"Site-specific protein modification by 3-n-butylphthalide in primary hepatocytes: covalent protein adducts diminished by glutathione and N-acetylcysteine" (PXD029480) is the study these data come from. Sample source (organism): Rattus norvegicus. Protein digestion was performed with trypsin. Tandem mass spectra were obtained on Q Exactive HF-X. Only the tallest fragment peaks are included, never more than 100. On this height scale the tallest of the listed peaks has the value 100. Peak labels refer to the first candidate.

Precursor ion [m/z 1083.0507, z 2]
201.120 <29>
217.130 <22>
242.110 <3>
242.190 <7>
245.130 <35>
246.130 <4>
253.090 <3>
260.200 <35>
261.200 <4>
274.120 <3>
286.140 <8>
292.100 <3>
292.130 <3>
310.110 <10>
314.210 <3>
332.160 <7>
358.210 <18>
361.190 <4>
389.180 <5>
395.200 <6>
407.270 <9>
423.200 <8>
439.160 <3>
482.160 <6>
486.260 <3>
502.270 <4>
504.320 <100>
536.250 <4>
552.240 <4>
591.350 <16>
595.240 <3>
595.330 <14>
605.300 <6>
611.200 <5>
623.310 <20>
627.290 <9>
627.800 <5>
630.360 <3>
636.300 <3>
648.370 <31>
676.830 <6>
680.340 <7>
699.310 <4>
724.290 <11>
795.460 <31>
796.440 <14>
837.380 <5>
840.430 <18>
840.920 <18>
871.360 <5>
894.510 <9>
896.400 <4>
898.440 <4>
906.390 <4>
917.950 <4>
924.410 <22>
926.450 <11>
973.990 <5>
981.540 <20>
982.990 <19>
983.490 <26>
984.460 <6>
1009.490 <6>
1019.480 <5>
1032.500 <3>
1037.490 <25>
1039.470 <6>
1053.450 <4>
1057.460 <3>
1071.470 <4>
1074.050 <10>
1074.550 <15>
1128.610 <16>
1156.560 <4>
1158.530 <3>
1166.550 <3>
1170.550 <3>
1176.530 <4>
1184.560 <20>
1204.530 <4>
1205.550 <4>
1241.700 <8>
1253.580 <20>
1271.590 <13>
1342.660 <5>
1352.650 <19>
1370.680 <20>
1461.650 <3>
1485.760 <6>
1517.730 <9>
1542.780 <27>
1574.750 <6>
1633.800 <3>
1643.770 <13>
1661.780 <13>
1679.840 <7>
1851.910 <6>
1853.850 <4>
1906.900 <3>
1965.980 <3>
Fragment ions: 260.200 [y2 +LK], 407.270 [y3 +F], 504.320 [y4 +P], 591.350 [y5 +S], 648.370 [y6 +G], 894.510 [y8 +VF], 981.540 [y9 +S], 1128.610 [y10 +F], 1241.700 [y11 +L], 1485.760 [y13 +DE], 1542.780 [y14 +G], 1679.840 [y15 +H], 840.430 [y15^2+], 1851.910 [y17 +GD], 926.450 [y17^2+], 982.990 [y18^2+ +I], 201.120 [b2 +TV], 314.210 [b3 +I], 486.260 [b5 +GD], 623.310 [b6 +H], 680.340 [b7 +G], 924.410 [b9 +DE], 1037.490 [b10 +L], 1184.560 [b11 +F], 1271.590 [b12 +S], 636.300 [b12^2+], 1370.680 [b13 +V], 1517.730 [b14 +F], 1574.750 [b15 +G], 1661.780 [b16 +S], 630.360 [y6-18], 917.950 [y17-17^2+], 973.990 [y18-18^2+], 605.300 [b6-18], 906.390 [b9-18], 1019.480 [b10-18], 1166.550 [b11-18], 1253.580 [b12-18], 627.290 [b12-18^2+], 1352.650 [b13-18], 676.830 [b13-18^2+], 1643.770 [b16-18], 1009.490 [a10], 1156.560 [a11], 1342.660 [a13], 1074.050 [precursor-18^2+], 1074.550 [precursor-17^2+], 245.130 [PF internal], 274.120 [FGS-18 internal], 286.140 [IGD internal], 292.130 [FGS internal], 332.160 [SPF internal], 358.210 [PFL internal], 389.180 [FGSP internal], 423.200 [IGDH internal], 439.160 [HGDE internal], 983.490 [y18^2+ iso1]
Best candidate: TVIGDHGDELFSVFGSPFLK
Est. probability: 60%
Not ruled out: TVIGDHGDEIFSVFGSPFLK - 40%
The sequence fits with Ile and with Leu.
Neutral mass: 2164.087 Da